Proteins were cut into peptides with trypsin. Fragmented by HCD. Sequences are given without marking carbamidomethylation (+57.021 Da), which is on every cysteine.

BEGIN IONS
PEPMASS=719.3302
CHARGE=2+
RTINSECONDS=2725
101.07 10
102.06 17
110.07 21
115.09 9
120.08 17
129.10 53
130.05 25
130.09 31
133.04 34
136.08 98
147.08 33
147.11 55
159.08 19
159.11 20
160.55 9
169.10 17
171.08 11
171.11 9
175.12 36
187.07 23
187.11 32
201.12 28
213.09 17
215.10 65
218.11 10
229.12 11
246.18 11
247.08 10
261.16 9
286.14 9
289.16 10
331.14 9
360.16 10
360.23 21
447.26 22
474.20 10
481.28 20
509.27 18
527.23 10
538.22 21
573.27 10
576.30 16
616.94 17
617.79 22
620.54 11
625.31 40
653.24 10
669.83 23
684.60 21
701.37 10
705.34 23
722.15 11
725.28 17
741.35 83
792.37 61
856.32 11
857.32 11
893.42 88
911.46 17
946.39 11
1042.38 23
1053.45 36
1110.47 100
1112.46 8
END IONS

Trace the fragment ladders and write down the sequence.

The precursor has m/z 719.3302 and charge 2+, which gives a neutral mass of 1436.646 Da.

Stepping through the y ions from the C-terminus, beginning from water plus a proton (19.018):
y1 147.11: +128.09 = K
y2 246.18: +99.07 = V
y4 447.26: +201.08 = a gap that fits N + S (order open)
y5 576.30: +129.04 = E
y6 705.34: +129.04 = E
y7 792.37: +87.03 = S
y8 893.42: +101.05 = T
y9 1053.45: +160.03 = C(+57.02)
y10 1110.47: +57.02 = G
Last y ion to MH+: 327.18 = a stretch of undetermined residues

Result: [327.18]GCTSEE[201.08]VK, incomplete where a mass is shown.

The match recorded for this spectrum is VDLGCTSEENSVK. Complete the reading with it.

Gap 327.18 -> VDL (327.179)
Gap 201.08 -> NS (201.075)
The peptide's calculated mass is 1436.645 Da.

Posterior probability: 0.99
Annotated peaks: y1 147.11; y2 246.18; y4 447.26; y5 576.30; y6 705.34; y7 792.37; y8 893.42; y9 1053.45; y9^2 527.23; y10 1110.47; b2 215.10; y1-H2O 129.10; y1-NH3 130.09; a2 187.11; DLG internal 286.14; LGC internal 331.14; imm(E) 102.06; imm(C(cam)) 133.04